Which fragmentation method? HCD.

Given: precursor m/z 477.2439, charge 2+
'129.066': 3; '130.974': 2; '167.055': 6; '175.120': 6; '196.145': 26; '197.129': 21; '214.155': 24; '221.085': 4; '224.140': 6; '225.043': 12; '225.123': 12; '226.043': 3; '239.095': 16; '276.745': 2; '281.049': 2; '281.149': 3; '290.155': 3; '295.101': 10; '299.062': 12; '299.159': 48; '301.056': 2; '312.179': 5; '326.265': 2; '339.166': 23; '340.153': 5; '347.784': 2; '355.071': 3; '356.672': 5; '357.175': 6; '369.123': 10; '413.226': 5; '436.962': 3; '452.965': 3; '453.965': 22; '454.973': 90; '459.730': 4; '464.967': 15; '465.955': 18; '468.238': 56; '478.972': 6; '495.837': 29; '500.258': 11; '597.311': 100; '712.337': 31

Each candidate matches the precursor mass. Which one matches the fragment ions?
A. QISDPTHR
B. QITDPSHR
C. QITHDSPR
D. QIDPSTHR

QIDPSTHR, choice D.

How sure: 99%
Peak identities: 597.311 (y5), 468.238 (precursor-H2O++), 299.159 (y5++), 712.337 (y6), 214.155 (a2), 339.166 (b3-H2O), 225.123 (b2-NH3), 500.258 (y4), 175.120 (y1), 224.140 (b2-H2O), 357.175 (b3), 312.179 (y2), 340.153 (b3-NH3), 356.672 (y6++), 413.226 (y3), 290.155 (y5-H2O++)